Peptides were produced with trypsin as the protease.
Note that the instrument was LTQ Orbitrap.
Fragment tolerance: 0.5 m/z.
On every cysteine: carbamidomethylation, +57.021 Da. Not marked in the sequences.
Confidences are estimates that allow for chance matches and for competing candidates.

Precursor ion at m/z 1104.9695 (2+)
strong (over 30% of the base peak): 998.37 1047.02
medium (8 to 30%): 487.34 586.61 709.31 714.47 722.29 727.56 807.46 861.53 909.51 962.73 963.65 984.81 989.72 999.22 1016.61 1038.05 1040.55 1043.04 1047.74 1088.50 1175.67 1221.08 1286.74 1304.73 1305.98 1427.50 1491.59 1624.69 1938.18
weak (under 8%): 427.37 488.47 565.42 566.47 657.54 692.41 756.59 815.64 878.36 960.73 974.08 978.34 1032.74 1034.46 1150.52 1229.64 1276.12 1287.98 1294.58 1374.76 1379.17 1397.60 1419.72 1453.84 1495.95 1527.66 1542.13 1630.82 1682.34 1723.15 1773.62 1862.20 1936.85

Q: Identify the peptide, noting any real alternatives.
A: RS(+79.97)LGS(+79.97)EDEGGVTFGAVGPTGR
Probability: 0.99

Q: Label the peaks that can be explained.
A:
487.34 → y5
657.54 → y7
692.41 → b6-H3PO4
714.47 → y8
807.46 → b7-H3PO4
861.53 → y9
962.73 → y10
963.65 → y10 iso1
989.72 → b19++
1034.46 → b8
1175.67 → y13
1286.74 → y14-H2O
1304.73 → y14
1397.60 → b13-H3PO4
1419.72 → y15
1624.69 → b16-H3PO4
1936.85 → b20-H3PO4

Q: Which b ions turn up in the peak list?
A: b8 and b19.

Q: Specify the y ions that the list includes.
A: y5, y7, y8, y9, y10, y13, y14 and y15.

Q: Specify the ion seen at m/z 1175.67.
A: m/z: 1175.67 | Ion: y13 | Description: the last 13 residues (GGVTFGAVGPTGR), charge 1+

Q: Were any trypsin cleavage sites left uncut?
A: Uncut after R1; total 1.